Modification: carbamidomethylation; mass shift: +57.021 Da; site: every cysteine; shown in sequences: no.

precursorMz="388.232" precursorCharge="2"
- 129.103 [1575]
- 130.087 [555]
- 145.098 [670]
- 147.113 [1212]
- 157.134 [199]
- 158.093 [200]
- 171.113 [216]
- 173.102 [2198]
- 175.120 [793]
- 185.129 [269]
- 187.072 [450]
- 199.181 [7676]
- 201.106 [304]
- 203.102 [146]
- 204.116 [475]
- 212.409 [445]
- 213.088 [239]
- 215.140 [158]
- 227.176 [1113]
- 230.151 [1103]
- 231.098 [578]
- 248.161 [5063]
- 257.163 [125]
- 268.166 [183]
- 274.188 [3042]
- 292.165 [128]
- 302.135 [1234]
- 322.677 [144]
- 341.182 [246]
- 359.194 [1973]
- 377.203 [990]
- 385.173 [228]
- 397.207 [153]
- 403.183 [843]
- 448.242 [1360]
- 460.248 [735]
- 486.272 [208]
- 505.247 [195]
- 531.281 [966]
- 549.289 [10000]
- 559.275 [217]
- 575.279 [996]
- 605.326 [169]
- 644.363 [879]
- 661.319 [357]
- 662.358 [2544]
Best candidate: IITAETK
How sure: very high, 99%
Theoretical neutral mass: 774.4487 Da
Bond coverage: 5 of 6
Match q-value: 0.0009
Protein: Ketol-acid reductoisomerase (NADP(+)) (ilvC, Q57CC7)
Order not shown by the fragments: none
Peak identities:
m/z 549.289: y5
m/z 199.181: a2
m/z 248.161: y2
m/z 359.194: y3-H2O
m/z 129.103: y1-H2O
m/z 448.242: y4
m/z 302.135: TAE internal
m/z 147.113: y1
m/z 227.176: b2
m/z 230.151: y2-H2O
m/z 377.203: y3
m/z 531.281: y5-H2O
m/z 644.363: y6-H2O
m/z 403.183: TAET internal
m/z 231.098: ET internal
m/z 130.087: y1-NH3
m/z 213.088: ET-H2O internal
m/z 215.140: IT internal
m/z 203.102: ET-CO internal

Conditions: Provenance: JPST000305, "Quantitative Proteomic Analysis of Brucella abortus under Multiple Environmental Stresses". The specimen is from Brucella abortus. Digested with trypsin. MS used: Q Exactive.